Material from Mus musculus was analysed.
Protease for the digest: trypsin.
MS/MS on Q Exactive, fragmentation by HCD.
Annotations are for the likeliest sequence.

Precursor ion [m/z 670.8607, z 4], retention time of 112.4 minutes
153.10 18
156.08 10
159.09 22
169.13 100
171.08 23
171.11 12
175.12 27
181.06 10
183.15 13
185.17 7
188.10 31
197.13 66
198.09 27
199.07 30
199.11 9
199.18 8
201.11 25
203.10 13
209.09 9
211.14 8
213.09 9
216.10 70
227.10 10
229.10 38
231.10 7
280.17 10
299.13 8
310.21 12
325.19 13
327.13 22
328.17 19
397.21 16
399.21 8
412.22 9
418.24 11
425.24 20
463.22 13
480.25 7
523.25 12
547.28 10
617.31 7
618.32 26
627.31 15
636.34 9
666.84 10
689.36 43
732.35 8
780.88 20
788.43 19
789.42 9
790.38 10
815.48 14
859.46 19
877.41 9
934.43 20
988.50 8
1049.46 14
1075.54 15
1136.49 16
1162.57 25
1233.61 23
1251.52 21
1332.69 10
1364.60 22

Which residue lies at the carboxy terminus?
R, arginine.

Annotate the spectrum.
175.12 (y1), 418.24 (y3), 547.28 (y4), 618.32 (y5), 689.36 (y6), 788.43 (y7), 859.46 (y8), 988.50 (y9), 1075.54 (y10), 1162.57 (y11), 1233.61 (y12), 617.31 (y12^2+), 1332.69 (y13), 666.84 (y13^2+), 780.88 (y15^2+), 211.14 (b2), 397.21 (b4), 183.15 (a2), 325.19 (int. PVQ), 328.17 (int. PMV), 399.21 (int. PMVA), 412.22 (int. PEGK)

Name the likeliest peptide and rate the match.
1. LPEGKPVQVATPMVASSEAVAAEKDR, fairly confident

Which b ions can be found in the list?
b2 and b4.

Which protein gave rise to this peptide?
Rab11 family-interacting protein 5 (Rab11fip5, Q8R361), residues 424 to 449.